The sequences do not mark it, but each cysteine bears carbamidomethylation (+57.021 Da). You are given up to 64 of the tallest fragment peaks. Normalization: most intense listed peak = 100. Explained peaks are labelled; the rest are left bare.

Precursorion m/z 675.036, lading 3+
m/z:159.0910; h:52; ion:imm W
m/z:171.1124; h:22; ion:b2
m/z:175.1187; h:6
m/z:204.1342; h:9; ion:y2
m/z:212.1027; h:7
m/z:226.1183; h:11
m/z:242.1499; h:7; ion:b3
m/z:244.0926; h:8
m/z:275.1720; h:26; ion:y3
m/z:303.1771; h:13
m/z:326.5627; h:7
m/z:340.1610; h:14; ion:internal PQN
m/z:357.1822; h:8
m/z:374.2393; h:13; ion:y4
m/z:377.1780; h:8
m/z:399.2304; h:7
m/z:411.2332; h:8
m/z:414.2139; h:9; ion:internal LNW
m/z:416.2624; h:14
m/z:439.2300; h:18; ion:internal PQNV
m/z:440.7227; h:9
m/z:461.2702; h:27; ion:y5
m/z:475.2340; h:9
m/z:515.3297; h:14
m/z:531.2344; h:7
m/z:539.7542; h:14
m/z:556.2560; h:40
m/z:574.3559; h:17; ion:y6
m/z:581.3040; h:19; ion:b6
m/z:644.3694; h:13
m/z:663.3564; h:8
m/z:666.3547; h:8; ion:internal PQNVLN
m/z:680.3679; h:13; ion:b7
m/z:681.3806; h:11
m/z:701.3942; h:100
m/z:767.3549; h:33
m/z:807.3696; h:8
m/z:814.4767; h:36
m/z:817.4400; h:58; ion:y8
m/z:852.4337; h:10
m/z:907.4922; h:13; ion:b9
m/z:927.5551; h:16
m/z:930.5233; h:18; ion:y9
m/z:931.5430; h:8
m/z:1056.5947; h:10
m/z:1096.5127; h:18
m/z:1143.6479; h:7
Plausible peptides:
1. VAAPQNVLNWIDQISVAGK [firm, 99%]
Formula: C91H147N25O27
Bond coverage: 12 of 18
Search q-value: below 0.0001
From protein: Uncharacterized protein YPL245W (YPL245W, Q12179)
Residues: 243-261
Organism: Saccharomyces cerevisiae
Precursor neutral mass: 2022.086 Da

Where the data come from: The sample originates from Saccharomyces cerevisiae. Experimental condition: method: Orbitrap Fusion Lumos, C-terminal FLAG tag dataset. Proteins were digested with trypsin.